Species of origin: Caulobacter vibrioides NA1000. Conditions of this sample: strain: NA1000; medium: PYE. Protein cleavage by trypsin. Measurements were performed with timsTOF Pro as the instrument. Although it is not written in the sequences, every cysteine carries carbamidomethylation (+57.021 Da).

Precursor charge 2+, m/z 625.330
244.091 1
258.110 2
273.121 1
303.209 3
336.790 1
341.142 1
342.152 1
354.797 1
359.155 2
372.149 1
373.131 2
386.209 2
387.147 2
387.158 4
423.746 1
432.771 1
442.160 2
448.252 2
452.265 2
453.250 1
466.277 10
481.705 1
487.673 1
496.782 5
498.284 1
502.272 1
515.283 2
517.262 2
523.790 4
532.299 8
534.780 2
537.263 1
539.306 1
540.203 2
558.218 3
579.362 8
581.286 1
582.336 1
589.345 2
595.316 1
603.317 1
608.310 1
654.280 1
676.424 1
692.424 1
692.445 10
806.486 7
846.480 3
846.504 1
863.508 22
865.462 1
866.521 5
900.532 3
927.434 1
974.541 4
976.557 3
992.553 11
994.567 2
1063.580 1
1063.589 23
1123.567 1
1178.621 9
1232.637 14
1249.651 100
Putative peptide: ADAEGNLIYRK
Confidence in the match: very strong, 99%
Modified residues: none
Calculated mass: 1248.6463 Da
Bonds covered: 9 of 10
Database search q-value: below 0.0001
Source protein: Succinyl-CoA:3-ketoacid-coenzyme A transferase subunit A (CCNA_00206, A0A0H3C5D7)
Location: 161-171
Species: Caulobacter vibrioides
Matched peaks: [(258.110, "b3"), (303.209, "y2"), (359.155, "a4"), (372.149, "int AEGN"), (387.147, "b4"), (423.746, "y7-NH3^2+"), (466.277, "y3"), (496.782, "y8^2+"), (523.790, "y9-NH3^2+"), (532.299, "y9^2+"), (540.203, "b6-H2O"), (558.218, "b6"), (579.362, "y4"), (654.280, "b7-NH3"), (692.445, "y5"), (806.486, "y6"), (846.480, "y7-NH3"), (863.508, "y7"), (974.541, "y8-H2O"), (992.553, "y8"), (1063.589, "y9"), (1178.621, "y10"), (1249.651, "precursor")]